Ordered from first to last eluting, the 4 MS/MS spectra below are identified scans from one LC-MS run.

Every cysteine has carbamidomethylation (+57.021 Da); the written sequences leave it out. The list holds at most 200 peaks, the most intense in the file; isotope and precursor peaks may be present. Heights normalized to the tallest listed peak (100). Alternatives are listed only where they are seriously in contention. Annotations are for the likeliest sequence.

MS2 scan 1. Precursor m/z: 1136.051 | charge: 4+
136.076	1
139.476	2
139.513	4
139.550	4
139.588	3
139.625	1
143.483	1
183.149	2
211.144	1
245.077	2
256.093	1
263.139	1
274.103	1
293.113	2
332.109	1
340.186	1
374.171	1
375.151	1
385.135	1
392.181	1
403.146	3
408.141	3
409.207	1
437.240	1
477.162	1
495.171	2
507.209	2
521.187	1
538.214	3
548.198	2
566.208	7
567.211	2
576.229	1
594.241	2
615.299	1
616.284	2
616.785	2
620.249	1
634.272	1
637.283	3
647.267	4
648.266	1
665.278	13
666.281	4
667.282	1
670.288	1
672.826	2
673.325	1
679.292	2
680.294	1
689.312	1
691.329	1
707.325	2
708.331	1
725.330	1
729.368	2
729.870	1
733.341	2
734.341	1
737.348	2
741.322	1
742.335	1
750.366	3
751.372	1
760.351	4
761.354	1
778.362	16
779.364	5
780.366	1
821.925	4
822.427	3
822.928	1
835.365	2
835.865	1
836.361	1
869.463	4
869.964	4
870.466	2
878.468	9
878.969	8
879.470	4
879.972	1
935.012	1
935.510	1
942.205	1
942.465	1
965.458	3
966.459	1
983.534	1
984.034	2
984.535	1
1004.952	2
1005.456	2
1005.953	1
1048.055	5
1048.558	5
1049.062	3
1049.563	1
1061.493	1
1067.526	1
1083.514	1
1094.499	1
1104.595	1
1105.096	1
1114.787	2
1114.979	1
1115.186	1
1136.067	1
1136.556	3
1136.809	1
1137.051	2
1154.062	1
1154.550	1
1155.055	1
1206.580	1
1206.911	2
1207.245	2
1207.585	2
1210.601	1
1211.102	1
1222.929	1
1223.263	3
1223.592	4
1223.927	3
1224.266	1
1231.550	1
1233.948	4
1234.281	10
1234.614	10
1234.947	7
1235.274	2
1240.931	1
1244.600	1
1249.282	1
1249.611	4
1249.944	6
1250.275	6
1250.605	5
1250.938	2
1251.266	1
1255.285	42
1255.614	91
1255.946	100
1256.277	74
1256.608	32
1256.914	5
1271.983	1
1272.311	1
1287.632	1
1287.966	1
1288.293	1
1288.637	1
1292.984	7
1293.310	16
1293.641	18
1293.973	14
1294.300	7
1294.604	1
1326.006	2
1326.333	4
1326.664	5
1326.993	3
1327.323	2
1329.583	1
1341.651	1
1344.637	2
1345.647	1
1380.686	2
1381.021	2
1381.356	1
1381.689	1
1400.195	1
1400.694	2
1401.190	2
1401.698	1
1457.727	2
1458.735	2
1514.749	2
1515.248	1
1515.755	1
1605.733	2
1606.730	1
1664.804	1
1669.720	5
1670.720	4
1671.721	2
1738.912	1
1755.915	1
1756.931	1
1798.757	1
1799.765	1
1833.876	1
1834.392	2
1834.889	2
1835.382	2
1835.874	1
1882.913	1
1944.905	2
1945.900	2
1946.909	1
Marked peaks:
136.076,imm. Y
183.149,internal LP-CO
211.144,internal LP
245.077,internal DE
256.093,b3-H2O
263.139,internal YV
274.103,b3
293.113,internal EY
332.109,internal SDE
340.186,internal PLE
375.151,a4
385.135,b4-H2O
392.181,y3-NH3
403.146,b4
408.141,internal DEY
409.207,y3
437.240,internal PPLE
495.171,internal SDEY
507.209,internal DEYV
538.214,a5
548.198,b5-H2O
566.208,b5
567.211,b5 iso1
637.283,a6
647.267,b6-H2O
648.266,b6-H2O iso1
665.278,b6
666.281,b6 iso1
667.282,b6 iso2
670.288,y5
741.322,y6
750.366,a7
751.372,a7 iso1
760.351,b7-H2O
761.354,b7-H2O iso1
778.362,b7
779.364,b7 iso1
780.366,b7 iso2
835.365,y14 2+
835.865,y14 2+ iso1
836.361,y14 2+ iso2
1004.952,b18 2+
1005.456,b18 2+ iso1
1005.953,b18 2+ iso2
1061.493,b19 2+
1067.526,b10-H2O
1083.514,y9
1154.062,y20 2+
1210.601,b22 2+
1211.102,b22 2+ iso1
1222.929,y32 3+
1223.263,y32 3+ iso1
1223.592,y32 3+ iso2
1223.927,y32 3+ iso3
1255.285,y33 3+
1255.614,y33 3+ iso1
1255.946,y33 3+ iso2
1256.277,y33 3+ iso3
1292.984,y34 3+
1293.310,y34 3+ iso1
1293.641,y34 3+ iso2
1293.973,y34 3+ iso3
1326.006,y35 3+
1326.333,y35 3+ iso1
1326.664,y35 3+ iso2
1326.993,y35 3+ iso3
1329.583,y11
1400.195,y24 2+
1400.694,y24 2+ iso1
1401.190,y24 2+ iso2
1401.698,y24 2+ iso3
1669.720,y14
1670.720,y14 iso1
1671.721,y14 iso2
1798.757,y15
1799.765,y15 iso1
1833.876,y32 2+
1834.392,y32 2+ iso1
1834.889,y32 2+ iso2
1835.382,y32 2+ iso3
1944.905,y17-CH4SO
1945.900,y17-CH4SO iso1
1946.909,y17-CH4SO iso2
Plausible peptides:
- ASDEYVLPPLEANDLDEHLIGKLPIEPNEMDQTLANM[+15.9949]FDK (confidence 0.85)
Monoisotopic mass: 4540.1666 Da
Neutral mass: 4540.175 Da

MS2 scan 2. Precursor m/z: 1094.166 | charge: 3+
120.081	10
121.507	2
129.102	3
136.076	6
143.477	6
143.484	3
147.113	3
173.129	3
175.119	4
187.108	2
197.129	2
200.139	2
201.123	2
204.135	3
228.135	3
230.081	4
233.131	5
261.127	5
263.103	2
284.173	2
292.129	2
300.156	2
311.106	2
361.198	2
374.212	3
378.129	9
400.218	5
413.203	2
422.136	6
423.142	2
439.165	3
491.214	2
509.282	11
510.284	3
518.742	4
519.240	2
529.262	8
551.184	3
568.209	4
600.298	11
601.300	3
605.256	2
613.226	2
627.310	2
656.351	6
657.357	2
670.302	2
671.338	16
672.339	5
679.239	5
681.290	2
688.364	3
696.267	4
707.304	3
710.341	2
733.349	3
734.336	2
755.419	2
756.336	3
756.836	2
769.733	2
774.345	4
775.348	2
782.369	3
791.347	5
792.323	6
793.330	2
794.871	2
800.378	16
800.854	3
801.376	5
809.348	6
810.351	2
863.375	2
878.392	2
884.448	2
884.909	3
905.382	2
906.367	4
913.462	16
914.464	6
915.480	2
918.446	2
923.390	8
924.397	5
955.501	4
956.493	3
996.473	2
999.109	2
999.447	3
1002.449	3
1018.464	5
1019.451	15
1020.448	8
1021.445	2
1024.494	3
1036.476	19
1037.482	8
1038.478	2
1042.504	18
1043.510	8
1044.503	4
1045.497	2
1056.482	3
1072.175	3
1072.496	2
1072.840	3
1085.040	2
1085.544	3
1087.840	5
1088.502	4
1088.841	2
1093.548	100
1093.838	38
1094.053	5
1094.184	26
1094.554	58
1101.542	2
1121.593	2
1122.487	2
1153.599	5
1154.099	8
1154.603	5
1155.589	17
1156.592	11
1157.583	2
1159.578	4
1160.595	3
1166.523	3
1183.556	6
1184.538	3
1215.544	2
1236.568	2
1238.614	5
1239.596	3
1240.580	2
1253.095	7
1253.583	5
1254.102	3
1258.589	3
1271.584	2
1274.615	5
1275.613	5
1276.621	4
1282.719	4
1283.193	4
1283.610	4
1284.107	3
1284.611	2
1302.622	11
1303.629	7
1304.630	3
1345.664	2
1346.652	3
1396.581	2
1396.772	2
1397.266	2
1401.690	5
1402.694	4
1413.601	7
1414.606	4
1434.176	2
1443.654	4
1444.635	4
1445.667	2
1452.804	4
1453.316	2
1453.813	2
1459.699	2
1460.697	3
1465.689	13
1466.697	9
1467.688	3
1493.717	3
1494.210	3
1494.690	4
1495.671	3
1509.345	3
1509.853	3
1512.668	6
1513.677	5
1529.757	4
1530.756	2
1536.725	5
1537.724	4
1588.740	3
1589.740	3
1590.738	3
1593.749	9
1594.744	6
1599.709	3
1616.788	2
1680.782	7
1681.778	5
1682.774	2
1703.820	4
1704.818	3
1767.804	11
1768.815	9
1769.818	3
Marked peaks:
120.081,imm. F
129.102,y1-H2O
136.076,imm. Y
147.113,y1
187.108,internal VS
200.139,internal LN-CO
228.135,internal LN
263.103,internal FD
292.129,b2
311.106,internal YM[+15.9949]
378.129,internal FDD
400.218,y4-NH3
422.136,b3-NH3
423.142,b3-NH3 iso1
439.165,b3
491.214,internal IFDD
529.262,y5-NH3
551.184,b4-NH3
568.209,b4
600.298,y6-NH3
601.300,y6-NH3 iso1
671.338,y7-NH3
672.339,y7-NH3 iso1
679.239,b5-NH3
688.364,y7
696.267,b5
791.347,b6-H2O
792.323,b6-NH3
793.330,b6-NH3 iso1
800.378,y8-NH3
801.376,y8-NH3 iso1
809.348,b6
810.351,b6 iso1
905.382,b7-H2O
906.367,b7-NH3
913.462,y9-NH3
914.464,y9-NH3 iso1
923.390,b7
924.397,b7 iso1
1018.464,b8-H2O
1019.451,b8-NH3
1020.448,b8-NH3 iso1
1021.445,b8-NH3 iso2
1036.476,b8
1037.482,b8 iso1
1038.478,b8 iso2
1042.504,y10-NH3
1043.510,y10-NH3 iso1
1072.840,precursor-CH4SO 3+
1088.502,precursor-NH3 3+
1088.841,precursor-NH3 3+ iso1
1155.589,y11-NH3
1156.592,y11-NH3 iso1
1166.523,b9-NH3
1183.556,b9
1236.568,y23 2+
1396.581,b11-NH3
1413.601,b11
1414.606,b11 iso1
1512.668,b12
1513.677,b12 iso1
1599.709,b13
Plausible peptides:
- QYM[+15.9949]EQLNIFDDVSSGAYMLELEAAENGVK (confidence 0.90)
Monoisotopic mass: 3279.4952 Da
Neutral mass: 3279.476 Da

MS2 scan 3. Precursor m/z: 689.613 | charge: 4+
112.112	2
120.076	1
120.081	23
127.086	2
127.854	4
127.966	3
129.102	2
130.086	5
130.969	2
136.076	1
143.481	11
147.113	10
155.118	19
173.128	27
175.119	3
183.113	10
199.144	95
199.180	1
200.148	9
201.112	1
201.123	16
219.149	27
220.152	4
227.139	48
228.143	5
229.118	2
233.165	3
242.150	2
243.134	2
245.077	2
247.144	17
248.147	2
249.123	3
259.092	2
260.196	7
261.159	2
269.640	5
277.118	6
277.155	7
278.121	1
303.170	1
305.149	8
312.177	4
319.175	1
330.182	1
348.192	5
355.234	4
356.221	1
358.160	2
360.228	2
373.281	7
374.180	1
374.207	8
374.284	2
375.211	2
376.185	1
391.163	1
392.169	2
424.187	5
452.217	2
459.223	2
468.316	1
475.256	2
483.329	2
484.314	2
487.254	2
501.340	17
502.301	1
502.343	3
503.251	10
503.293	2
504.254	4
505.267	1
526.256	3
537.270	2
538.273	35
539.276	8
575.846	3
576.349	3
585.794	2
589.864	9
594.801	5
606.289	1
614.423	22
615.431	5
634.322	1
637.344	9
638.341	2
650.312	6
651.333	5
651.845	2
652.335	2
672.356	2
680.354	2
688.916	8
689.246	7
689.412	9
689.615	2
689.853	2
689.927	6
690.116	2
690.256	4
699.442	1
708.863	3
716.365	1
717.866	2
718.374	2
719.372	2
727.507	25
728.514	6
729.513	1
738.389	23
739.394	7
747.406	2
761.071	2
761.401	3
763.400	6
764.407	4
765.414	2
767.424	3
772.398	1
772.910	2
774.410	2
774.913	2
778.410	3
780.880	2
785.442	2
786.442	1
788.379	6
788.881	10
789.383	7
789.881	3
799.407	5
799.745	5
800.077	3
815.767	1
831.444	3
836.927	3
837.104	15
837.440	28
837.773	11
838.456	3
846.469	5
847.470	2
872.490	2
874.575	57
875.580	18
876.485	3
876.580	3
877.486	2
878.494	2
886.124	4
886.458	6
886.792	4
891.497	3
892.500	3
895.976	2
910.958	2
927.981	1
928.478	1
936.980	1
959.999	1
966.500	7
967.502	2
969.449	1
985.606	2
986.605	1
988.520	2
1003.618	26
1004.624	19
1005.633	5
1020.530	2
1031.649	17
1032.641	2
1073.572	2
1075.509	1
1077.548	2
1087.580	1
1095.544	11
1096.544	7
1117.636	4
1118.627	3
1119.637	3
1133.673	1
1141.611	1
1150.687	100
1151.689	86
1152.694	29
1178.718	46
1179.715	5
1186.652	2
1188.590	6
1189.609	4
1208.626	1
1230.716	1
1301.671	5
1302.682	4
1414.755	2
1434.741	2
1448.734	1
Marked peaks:
120.081,imm. F
175.119,y1
219.149,a2
220.152,a2 iso1
247.144,b2
248.147,b2 iso1
269.640,y4 2+
312.177,y2
319.175,y5 2+
358.160,internal LDE
360.228,b3
376.185,internal FLD
475.256,b4
503.251,internal M[+15.9949]IIE
504.254,internal M[+15.9949]IIE iso1
538.273,y4
539.276,y4 iso1
637.344,y5
680.354,y17 3+
689.615,precursor 4+
708.863,b12-H2O 2+
717.866,b12 2+
718.374,b12 2+ iso1
738.389,y6
739.394,y6 iso1
761.071,y19 3+
761.401,y19 3+ iso1
774.410,b13 2+
774.913,b13 2+ iso1
799.407,y20 3+
799.745,y20 3+ iso1
800.077,y20 3+ iso2
837.104,y21 3+
837.440,y21 3+ iso1
837.773,y21 3+ iso2
886.124,y22 3+
886.458,y22 3+ iso1
886.792,y22 3+ iso2
959.999,b16 2+
966.500,y8
967.502,y8 iso1
1087.580,b9
1095.544,y9
1096.544,y9 iso1
1189.609,y20-H2O 2+
1208.626,y10
1434.741,b12
Plausible peptides:
- VFLDEIDVRLSM[+15.9949]IIEEVTVPEHR (confidence 0.99)
Monoisotopic mass: 2754.4262 Da
Neutral mass: 2754.423 Da

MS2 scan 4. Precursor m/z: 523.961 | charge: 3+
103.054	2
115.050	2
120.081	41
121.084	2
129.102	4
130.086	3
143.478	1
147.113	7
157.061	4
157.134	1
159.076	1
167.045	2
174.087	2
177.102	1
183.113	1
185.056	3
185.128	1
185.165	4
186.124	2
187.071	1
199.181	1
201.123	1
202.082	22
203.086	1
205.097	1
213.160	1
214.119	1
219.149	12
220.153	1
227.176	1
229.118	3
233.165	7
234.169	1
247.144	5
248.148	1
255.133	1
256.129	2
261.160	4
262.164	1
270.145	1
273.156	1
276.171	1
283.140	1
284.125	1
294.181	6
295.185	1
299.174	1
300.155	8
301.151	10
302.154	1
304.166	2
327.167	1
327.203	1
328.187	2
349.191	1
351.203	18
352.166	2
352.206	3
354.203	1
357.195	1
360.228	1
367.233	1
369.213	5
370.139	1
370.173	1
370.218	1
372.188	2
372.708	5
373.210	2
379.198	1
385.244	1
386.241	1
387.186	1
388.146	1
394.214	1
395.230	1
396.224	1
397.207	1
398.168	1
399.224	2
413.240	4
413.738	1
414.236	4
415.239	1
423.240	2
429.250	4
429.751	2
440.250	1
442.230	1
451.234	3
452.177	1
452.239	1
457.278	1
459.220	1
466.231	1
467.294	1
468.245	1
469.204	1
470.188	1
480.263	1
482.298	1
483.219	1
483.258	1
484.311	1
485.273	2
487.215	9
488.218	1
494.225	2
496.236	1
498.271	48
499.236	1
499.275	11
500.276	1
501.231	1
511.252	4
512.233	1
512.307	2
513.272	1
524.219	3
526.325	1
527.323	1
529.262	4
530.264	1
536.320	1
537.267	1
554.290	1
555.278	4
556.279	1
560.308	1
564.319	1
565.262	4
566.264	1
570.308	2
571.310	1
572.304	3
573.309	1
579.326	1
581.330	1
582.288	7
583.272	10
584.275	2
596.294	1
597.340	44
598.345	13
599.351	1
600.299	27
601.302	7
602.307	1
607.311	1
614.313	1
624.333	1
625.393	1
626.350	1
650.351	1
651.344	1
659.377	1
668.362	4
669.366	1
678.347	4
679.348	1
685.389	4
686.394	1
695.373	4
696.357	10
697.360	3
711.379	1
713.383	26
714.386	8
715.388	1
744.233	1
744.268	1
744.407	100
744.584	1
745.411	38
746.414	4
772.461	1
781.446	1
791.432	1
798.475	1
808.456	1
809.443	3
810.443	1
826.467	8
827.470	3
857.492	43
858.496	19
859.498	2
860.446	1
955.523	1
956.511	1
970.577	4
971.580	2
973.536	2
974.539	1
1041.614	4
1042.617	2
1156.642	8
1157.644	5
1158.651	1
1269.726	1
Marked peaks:
120.081,imm. F
121.084,imm. F iso1
129.102,y1-H2O
130.086,y1-NH3
147.113,y1
157.134,internal AL-CO
159.076,internal DA-CO
174.087,a2
177.102,internal FG-CO
185.056,b2-NH3
185.128,internal AL
185.165,internal VI-CO
186.124,internal NV-CO
187.071,internal DA
199.181,internal LL-CO
201.123,internal ID-CO
202.082,b2
203.086,b2 iso1
205.097,internal FG
213.160,internal VI
214.119,internal NV
219.149,internal FV-CO
220.153,internal FV-CO iso1
227.176,internal LL
229.118,internal ID
233.165,internal LF-CO
234.169,internal LF-CO iso1
247.144,internal FV
248.148,internal FV iso1
261.160,internal LF
262.164,internal LF iso1
273.156,a3
276.171,y2-H2O
283.140,b3-H2O
284.125,b3-NH3
294.181,y2
295.185,y2 iso1
299.174,y5 2+
300.155,internal IDA
301.151,b3
302.154,b3 iso1
304.166,internal VFG
327.203,internal NVI
328.187,internal VID
351.203,y3
352.166,internal FGF
352.206,y3 iso1
360.228,internal LFV
372.708,y6 2+
373.210,y6 2+ iso1
386.241,a4
394.214,internal FVF
396.224,b4-H2O
397.207,b4-NH3
399.224,internal VIDA
413.240,internal IDAL
414.236,b4
415.239,b4 iso1
429.250,y7 2+
429.751,y7 2+ iso1
442.230,internal NVID
451.234,internal FVFG
452.239,internal FVFG iso1
480.263,y4-H2O
498.271,y4
499.275,y4 iso1
500.276,y4 iso2
511.252,b5-H2O
512.233,b5-NH3
529.262,b5
530.264,b5 iso1
570.308,y10-NH3 2+
572.304,a6
573.309,a6 iso1
582.288,b6-H2O
583.272,b6-NH3
584.275,b6-NH3 iso1
597.340,y5
598.345,y5 iso1
599.351,y5 iso2
600.299,b6
601.302,b6 iso1
602.307,b6 iso2
685.389,a7
686.394,a7 iso1
695.373,b7-H2O
696.357,b7-NH3
697.360,b7-NH3 iso1
713.383,b7
714.386,b7 iso1
715.388,b7 iso2
744.407,y6
745.411,y6 iso1
746.414,y6 iso2
798.475,a8
808.456,b8-H2O
809.443,b8-NH3
810.443,b8-NH3 iso1
826.467,b8
827.470,b8 iso1
857.492,y7
858.496,y7 iso1
859.498,y7 iso2
955.523,b9-H2O
956.511,b9-NH3
970.577,y8
971.580,y8 iso1
973.536,b9
974.539,b9 iso1
1041.614,y9
1042.617,y9 iso1
1156.642,y10
1157.644,y10 iso1
1158.651,y10 iso2
1269.726,y11
Plausible peptides:
- SNVIDALLFVFGFK (confidence 0.99)
Monoisotopic mass: 1568.8603 Da
Neutral mass: 1568.861 Da

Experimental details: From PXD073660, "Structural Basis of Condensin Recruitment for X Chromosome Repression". Sample origin: Caenorhabditis elegans. Sample conditions: treatment: BS3 cross-linking; dose: 0.5 mM BS3; extract: in-gel trypsin digest of cross-linked bands. The proteins had been digested by trypsin. The experiment used Orbitrap Ascend as its mass spectrometer.